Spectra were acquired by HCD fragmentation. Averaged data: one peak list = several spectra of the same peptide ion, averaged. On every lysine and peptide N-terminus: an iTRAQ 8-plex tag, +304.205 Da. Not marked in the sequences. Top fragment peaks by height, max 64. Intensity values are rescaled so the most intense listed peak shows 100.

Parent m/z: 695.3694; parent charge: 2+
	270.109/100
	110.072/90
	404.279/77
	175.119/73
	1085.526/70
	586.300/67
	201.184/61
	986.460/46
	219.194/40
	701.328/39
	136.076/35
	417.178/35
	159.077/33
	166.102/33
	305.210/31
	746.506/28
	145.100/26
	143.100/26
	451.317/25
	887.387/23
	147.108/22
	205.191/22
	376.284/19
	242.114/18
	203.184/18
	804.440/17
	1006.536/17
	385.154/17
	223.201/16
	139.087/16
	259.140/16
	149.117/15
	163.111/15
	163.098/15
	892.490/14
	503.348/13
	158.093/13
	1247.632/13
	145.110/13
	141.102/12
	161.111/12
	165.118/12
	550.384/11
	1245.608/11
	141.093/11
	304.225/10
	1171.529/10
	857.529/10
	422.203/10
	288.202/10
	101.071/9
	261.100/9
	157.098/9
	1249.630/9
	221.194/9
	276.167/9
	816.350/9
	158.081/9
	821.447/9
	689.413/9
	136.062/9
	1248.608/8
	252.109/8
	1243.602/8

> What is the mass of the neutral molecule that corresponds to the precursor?
Mass (neutral) 1388.724 Da, computed as (m/z − 1.00728) × 2.

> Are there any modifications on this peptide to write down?
None to report.

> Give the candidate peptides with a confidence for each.
  VVADDFYTR - 0.99

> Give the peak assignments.
136.076 [Imm-Y] | 158.093 [y1-NH3] | 175.119 [y1] | 259.140 [y2-NH3] | 276.167 [y2] | 305.210 [tag ion] | 376.284 [a1] | 404.279 [b1] | 422.203 [y3-NH3] | 503.348 [b2] | 586.300 [y4] | 689.413 [b4] | 701.328 [y5] | 804.440 [b5] | 816.350 [y6] | 887.387 [y7] | 986.460 [y8]

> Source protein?
Replicative DNA helicase DnaB (dnaB, P0ACB0), residues 55 to 63.